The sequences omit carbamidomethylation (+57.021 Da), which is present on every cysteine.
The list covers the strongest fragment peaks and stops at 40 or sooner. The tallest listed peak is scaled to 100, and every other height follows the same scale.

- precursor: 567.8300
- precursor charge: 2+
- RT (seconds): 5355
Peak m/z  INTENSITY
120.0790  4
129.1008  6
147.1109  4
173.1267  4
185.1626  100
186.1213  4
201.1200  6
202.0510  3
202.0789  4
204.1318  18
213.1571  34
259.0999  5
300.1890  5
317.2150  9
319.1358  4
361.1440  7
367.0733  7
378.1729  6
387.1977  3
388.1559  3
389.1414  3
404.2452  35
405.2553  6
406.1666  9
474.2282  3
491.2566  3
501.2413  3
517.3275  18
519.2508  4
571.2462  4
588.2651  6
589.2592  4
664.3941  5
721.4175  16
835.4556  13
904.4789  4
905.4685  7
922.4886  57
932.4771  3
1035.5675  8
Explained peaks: {"y1": 147.11, "y2": 204.13, "y3": 317.22, "y4": 404.25, "y5": 517.33, "y6": 664.39, "y7": 721.42, "y8": 835.46, "y9": 922.49, "y10": 1035.57, "b2": 213.16, "b3": 300.19, "y1-H2O": 129.10, "y2-H2O": 186.12, "y9-H2O": 904.48, "y9-NH3": 905.47, "a2": 185.16, "internal-LS-CO": 173.13, "internal-LS": 201.12, "internal-SN": 202.08, "internal-SNG": 259.10, "internal-NGF": 319.14, "internal-SNGF": 406.17, "imm. F": 120.08}
Peptide call: VLSNGFISLGK (secure, 99%)
Modifications: none
Theoretical neutral mass: 1133.6445 Da
Precursor mass error: +0.9 ppm
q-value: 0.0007
Neutral mass: 1133.645 Da
Order taken from the database: none

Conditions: Sample details: organism: Nicotiana benthamiana. Protein digestion was performed with trypsin. Spectra were recorded on Orbitrap Exploris 480 using HCD fragmentation.